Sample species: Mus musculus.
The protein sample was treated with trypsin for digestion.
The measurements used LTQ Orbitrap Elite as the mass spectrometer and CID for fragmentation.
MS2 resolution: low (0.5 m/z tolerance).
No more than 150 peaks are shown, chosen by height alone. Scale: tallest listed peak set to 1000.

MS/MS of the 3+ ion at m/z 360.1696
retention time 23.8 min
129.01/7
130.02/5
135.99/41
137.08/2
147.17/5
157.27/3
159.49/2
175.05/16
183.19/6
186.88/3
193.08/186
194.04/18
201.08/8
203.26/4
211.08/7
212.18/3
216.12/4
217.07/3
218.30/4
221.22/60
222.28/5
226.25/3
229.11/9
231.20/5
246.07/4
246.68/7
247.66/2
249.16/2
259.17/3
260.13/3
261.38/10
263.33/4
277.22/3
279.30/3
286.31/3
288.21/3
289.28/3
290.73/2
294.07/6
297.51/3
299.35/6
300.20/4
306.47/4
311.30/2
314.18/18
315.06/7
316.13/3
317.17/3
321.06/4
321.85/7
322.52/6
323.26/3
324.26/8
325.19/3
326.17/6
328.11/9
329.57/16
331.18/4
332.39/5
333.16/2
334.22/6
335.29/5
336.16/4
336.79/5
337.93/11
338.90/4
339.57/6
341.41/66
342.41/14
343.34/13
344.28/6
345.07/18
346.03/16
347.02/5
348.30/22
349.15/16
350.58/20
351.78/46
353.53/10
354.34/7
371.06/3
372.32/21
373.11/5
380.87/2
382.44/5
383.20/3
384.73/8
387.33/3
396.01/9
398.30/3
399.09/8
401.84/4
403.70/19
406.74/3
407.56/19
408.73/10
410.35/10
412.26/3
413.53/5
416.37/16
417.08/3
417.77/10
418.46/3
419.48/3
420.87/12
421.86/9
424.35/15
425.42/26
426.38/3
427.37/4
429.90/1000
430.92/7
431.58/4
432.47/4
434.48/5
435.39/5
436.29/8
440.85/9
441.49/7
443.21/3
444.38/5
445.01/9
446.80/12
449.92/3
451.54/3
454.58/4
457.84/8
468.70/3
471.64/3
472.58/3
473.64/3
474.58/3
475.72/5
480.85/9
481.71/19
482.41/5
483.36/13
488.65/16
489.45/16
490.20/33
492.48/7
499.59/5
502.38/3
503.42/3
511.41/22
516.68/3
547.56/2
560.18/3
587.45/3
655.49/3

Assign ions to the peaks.
y5^2 (372.32); y6^2 +D (429.90); y7^2 +Y (511.41); y7^3 (341.41); b2 +GY (221.22); a2 (193.08); Y immonium (135.99)

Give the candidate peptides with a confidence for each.
GYDRYYNK (prob. 0.99)

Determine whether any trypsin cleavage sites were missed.
Missed cleavages: 1; C-terminal to R4.